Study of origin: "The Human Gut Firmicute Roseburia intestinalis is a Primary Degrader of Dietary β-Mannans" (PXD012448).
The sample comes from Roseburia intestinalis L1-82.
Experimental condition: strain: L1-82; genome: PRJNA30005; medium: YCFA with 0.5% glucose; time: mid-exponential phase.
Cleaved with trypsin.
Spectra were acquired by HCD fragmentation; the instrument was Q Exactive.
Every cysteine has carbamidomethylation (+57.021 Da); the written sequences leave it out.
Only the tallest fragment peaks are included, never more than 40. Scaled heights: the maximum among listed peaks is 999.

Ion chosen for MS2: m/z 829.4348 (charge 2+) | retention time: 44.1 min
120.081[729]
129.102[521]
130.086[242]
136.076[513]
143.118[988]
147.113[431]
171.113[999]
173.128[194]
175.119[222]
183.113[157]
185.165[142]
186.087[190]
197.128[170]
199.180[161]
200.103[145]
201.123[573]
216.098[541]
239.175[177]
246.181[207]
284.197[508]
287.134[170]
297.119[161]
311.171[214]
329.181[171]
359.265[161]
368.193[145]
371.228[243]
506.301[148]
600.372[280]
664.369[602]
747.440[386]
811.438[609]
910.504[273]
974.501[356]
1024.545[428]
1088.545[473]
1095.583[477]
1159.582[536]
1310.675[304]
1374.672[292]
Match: GILSQANYFGTM(+15.99)LVK (confidence 0.99)
Modified residues: oxidation on M12
Chemical formula: C75H120N18O22S
Intensity explained: 92%
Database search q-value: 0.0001
Protein match: Phosphate acetyltransferase (pta, C7GFE6)
Residues: 119-133
Taxon: Roseburia intestinalis
Neutral mass: 1656.855 Da
Peak annotations:
ion	m/z
immonium F	120.081
y1-H2O	129.102
y1-NH3	130.086
immonium Y	136.076
a2	143.118
y1	147.113
b2	171.113
int(LS-CO)	173.128
int(LS-H2O)	183.113
int(AN)	186.087
int(QA)	200.103
int(LS)	201.123
int(SQ)	216.098
y2	246.181
b3	284.197
int(SQA)	287.134
int(LSQ-H2O)	311.171
int(LSQ)	329.181
y3	359.265
b4	371.228
y4	506.301
y6-CH4SO	600.372
y6	664.369
y7-CH4SO	747.440
y7	811.438
y8-CH4SO	910.504
y8	974.501
y9-CH4SO	1024.545
y9	1088.545
y10-CH4SO	1095.583
y10	1159.582
y12-CH4SO	1310.675
y12	1374.672